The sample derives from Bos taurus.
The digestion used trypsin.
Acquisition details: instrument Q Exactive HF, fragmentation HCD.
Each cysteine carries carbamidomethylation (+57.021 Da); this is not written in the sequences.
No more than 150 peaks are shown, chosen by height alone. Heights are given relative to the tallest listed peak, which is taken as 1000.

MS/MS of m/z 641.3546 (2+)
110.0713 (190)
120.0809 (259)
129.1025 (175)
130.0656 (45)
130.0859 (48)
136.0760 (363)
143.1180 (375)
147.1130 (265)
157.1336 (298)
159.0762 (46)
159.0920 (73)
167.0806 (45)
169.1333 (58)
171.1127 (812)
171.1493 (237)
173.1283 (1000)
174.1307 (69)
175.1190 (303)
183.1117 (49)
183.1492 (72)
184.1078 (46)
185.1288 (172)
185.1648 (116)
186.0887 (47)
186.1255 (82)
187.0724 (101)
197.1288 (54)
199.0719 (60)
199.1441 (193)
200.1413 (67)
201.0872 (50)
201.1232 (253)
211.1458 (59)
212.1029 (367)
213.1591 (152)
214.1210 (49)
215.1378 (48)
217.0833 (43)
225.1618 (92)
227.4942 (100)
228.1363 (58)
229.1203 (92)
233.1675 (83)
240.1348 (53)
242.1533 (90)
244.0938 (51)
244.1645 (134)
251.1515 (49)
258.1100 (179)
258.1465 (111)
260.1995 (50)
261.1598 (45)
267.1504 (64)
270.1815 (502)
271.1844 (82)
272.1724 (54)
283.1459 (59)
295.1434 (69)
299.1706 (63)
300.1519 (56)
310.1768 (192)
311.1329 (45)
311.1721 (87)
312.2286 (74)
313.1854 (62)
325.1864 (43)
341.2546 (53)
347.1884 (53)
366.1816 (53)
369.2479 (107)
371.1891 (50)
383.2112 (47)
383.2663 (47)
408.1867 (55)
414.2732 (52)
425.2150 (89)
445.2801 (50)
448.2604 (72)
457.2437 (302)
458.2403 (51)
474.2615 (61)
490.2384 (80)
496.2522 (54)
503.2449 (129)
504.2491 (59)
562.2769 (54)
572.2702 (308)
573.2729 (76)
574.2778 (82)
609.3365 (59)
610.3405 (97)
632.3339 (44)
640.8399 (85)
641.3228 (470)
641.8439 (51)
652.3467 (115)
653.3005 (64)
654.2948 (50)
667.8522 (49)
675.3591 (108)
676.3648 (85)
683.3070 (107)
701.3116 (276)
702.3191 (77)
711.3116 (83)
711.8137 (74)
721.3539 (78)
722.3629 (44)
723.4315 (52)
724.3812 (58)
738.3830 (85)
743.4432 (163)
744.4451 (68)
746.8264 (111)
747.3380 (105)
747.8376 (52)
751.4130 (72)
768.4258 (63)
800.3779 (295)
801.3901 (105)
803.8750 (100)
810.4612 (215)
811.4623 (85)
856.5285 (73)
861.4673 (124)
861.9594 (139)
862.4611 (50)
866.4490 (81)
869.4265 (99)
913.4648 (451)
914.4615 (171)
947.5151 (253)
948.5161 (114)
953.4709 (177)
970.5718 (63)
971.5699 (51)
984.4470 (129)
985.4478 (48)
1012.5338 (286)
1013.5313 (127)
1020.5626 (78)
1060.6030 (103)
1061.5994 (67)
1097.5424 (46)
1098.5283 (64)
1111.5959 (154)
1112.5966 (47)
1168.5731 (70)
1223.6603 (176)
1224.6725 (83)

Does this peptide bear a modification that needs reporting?
Yes, the peptide is modified: deamidation on N8.

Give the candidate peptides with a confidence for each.
1. AVVVLVEN[Deamidated]FYK [99%]

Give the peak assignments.
120.0809 immonium F, 129.1025 y1-H2O, 130.0859 y1-NH3, 136.0760 immonium Y, 143.1180 a2, 147.1130 y1, 171.1127 b2, 270.1815 b3, 271.1844 b3 iso1, 310.1768 y2, 312.2286 internal VVL, 341.2546 a4, 369.2479 b4, 457.2437 y3, 572.2702 y4, 573.2729 y4 iso1, 683.3070 y5-H2O, 701.3116 y5, 702.3191 y5 iso1, 800.3779 y6, 913.4648 y7, 914.4615 y7 iso1, 1012.5338 y8, 1013.5313 y8 iso1, 1111.5959 y9, 1112.5966 y9 iso1

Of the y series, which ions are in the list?
y1, y2, y3, y4, y5, y6, y7, y8 and y9.

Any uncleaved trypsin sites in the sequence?
No missed cleavages.